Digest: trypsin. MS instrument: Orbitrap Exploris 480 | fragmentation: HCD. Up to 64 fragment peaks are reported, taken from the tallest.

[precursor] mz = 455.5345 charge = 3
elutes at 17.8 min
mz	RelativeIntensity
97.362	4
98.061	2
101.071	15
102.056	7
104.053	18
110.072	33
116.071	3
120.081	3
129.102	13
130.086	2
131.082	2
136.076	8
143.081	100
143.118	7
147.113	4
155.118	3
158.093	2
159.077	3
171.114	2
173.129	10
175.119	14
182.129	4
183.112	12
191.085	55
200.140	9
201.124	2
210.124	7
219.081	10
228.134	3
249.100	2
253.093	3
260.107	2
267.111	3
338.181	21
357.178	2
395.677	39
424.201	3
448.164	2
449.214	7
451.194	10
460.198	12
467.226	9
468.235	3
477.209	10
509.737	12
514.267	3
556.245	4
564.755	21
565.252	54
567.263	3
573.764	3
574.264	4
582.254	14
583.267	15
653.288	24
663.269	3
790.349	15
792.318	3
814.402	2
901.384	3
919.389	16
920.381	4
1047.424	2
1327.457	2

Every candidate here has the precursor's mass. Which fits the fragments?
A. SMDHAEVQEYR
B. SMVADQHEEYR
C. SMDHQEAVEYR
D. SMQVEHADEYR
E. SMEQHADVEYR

Answer: D
Matched b and y ions by option: 5 for A, 5 for B, 5 for C, 12 for D and 5 for E.

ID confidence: 99%
Annotation:
- 175.119: y1
- 338.181: y2
- 467.226: y3
- 582.254: y4
- 653.288: y5
- 790.349: y6
- 395.677: y6²⁺
- 919.389: y7
- 460.198: y7²⁺
- 509.737: y8²⁺
- 573.764: y9²⁺
- 219.081: b2
- 158.093: y1-NH3
- 449.214: y3-H2O
- 901.384: y7-H2O
- 451.194: y7-H2O²⁺
- 564.755: y9-H2O²⁺
- 565.252: y9-NH3²⁺
- 191.085: a2
- 200.140: QV-CO internal
- 228.134: QV internal
- 260.107: MQ internal
- 357.178: QVE internal
- 101.071: imm(Q)
- 102.056: imm(E)
- 104.053: imm(M)
- 110.072: imm(H)
- 136.076: imm(Y)
- 574.264: y9²⁺ M+1